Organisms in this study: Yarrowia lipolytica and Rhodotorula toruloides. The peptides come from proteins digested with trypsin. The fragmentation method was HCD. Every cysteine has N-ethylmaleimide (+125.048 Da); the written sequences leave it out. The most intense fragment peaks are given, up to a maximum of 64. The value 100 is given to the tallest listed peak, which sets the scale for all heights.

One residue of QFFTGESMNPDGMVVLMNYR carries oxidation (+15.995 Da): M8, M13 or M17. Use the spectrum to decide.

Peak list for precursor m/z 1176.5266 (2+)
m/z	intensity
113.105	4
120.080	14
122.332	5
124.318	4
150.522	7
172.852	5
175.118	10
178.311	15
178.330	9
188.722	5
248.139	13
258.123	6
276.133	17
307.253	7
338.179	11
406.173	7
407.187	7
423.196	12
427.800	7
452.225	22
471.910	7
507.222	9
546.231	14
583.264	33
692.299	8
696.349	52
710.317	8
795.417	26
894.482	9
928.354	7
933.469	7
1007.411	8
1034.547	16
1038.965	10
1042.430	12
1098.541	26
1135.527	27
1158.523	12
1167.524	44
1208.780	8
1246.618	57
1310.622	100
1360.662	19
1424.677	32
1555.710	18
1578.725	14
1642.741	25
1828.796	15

Ion evidence (y4 at 583.264, y5 at 696.349 and y6 at 795.417) fits M13, not M17. It is M13, and not M8, that fits y9 at 1098.541, y11 at 1310.622 and y12 at 1424.677. Answer: M13 (QFFTGESMNPDGM[+15.9949]VVLMNYR).

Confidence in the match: 99%
Identified fragments:
F immonium 120.08
y1 175.12
a2 248.14
b2-H2O 258.12
b2 276.13
y2 338.18
b3-NH3 406.17
b3 423.20
y3 452.23
b4-NH3 507.22
y4 583.26
b6-H2O 692.30
y5 696.35
b6 710.32
y6 795.42
y7 894.48
y9-CH4SO 1034.55
y18++ 1038.97
b9 1042.43
y9 1098.54
precursor-H2O++ 1167.52
y11-CH4SO 1246.62
y11 1310.62
y12-CH4SO 1360.66
y12 1424.68
y13 1555.71
y14 1642.74
y16 1828.80